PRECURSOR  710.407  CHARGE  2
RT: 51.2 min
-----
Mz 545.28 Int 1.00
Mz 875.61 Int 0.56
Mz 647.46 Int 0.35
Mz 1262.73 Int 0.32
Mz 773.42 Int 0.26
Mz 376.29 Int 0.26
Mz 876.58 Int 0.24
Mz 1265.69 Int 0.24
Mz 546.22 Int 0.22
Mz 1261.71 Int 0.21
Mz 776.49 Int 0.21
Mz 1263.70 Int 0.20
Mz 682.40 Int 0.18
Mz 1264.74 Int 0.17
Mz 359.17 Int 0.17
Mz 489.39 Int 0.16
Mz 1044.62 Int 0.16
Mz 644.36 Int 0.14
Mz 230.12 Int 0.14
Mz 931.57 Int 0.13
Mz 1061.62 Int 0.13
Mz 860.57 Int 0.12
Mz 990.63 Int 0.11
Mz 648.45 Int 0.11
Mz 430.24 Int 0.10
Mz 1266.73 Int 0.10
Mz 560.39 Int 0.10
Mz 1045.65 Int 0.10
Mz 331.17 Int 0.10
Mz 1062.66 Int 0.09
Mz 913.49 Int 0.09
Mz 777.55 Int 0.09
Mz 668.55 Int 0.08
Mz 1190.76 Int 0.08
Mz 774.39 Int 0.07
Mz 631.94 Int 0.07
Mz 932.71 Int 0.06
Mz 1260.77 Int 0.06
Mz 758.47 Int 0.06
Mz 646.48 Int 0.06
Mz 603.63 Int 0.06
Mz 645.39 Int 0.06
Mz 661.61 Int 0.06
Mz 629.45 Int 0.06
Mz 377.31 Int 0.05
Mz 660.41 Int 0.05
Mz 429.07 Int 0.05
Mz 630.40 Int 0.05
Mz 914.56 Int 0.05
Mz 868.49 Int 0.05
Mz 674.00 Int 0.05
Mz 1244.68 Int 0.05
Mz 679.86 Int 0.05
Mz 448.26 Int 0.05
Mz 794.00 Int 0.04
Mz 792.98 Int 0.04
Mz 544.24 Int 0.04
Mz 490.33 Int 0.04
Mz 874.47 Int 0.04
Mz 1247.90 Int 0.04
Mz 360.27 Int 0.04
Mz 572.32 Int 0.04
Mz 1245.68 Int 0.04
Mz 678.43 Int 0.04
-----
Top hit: [TMT6plex]-EADVESALK[TMT6plex] - 99%
Mods: a TMT 6/10/11-plex tag on the N-terminus and a TMT 6/10/11-plex tag on K9
Molecular formula: C56[13C]8H108N12[15N]2O21
Explained intensity: 66%
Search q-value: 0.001
Species: Pelagomonas calceolata
Measured neutral mass: 1418.799 Da
Order not shown by the fragments: none
Peak labels:
-----
Mz 545.28 Int 1.00 b3
Mz 875.61 Int 0.56 y6
Mz 647.46 Int 0.35 y4
Mz 1262.73 Int 0.32 unassigned
Mz 773.42 Int 0.26 b5
Mz 376.29 Int 0.26 y1
Mz 876.58 Int 0.24 y6 13C
Mz 1265.69 Int 0.24 unassigned
Mz 546.22 Int 0.22 b3 13C
Mz 1261.71 Int 0.21 unassigned
Mz 776.49 Int 0.21 y5
Mz 1263.70 Int 0.20 unassigned
Mz 682.40 Int 0.18 unassigned
Mz 1264.74 Int 0.17 unassigned
Mz 359.17 Int 0.17 b1
Mz 489.39 Int 0.16 y2
Mz 1044.62 Int 0.16 b8 or y8-NH3
Mz 644.36 Int 0.14 b4
Mz 230.12 Int 0.14 unassigned
Mz 931.57 Int 0.13 b7
Mz 1061.62 Int 0.13 y8
Mz 860.57 Int 0.12 b6
Mz 990.63 Int 0.11 y7
Mz 648.45 Int 0.11 y4 13C
Mz 430.24 Int 0.10 b2
Mz 1266.73 Int 0.10 unassigned
Mz 560.39 Int 0.10 y3
Mz 1045.65 Int 0.10 unassigned
Mz 331.17 Int 0.10 a1
Mz 1062.66 Int 0.09 y8 13C
Mz 913.49 Int 0.09 b7-H2O
Mz 777.55 Int 0.09 y5 13C
Mz 668.55 Int 0.08 unassigned
Mz 1190.76 Int 0.08 unassigned
Mz 774.39 Int 0.07 b5 13C
Mz 631.94 Int 0.07 unassigned
Mz 932.71 Int 0.06 b7 13C
Mz 1260.77 Int 0.06 unassigned
Mz 758.47 Int 0.06 y5-H2O
Mz 646.48 Int 0.06 unassigned
Mz 603.63 Int 0.06 unassigned
Mz 645.39 Int 0.06 b4 13C
Mz 661.61 Int 0.06 unassigned
Mz 629.45 Int 0.06 y4-H2O
Mz 377.31 Int 0.05 y1 13C
Mz 660.41 Int 0.05 unassigned
Mz 429.07 Int 0.05 unassigned
Mz 630.40 Int 0.05 unassigned
Mz 914.56 Int 0.05 b7-H2O 13C
Mz 868.49 Int 0.05 unassigned
Mz 674.00 Int 0.05 unassigned
Mz 1244.68 Int 0.05 unassigned
Mz 679.86 Int 0.05 unassigned
Mz 448.26 Int 0.05 unassigned
Mz 794.00 Int 0.04 unassigned
Mz 792.98 Int 0.04 unassigned
Mz 544.24 Int 0.04 unassigned
Mz 490.33 Int 0.04 y2 13C
Mz 874.47 Int 0.04 unassigned
Mz 1247.90 Int 0.04 unassigned
Mz 360.27 Int 0.04 b1 13C
Mz 572.32 Int 0.04 unassigned
Mz 1245.68 Int 0.04 unassigned
Mz 678.43 Int 0.04 unassigned
-----

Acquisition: Sample from Pelagomonas calceolata. Experimental condition: strain: CCMP1756; material: cells; medium: Aquil synthetic seawater; mixed conditions: iron replete, deplete and resupply at high and low light, day and night, plus pooled reference; fraction: 10. Proteins were proteolysed with trypsin. Spectra from LTQ Orbitrap Velos, fragmentation method CID. Fragment masses are of low resolution, good to about 0.5 m/z.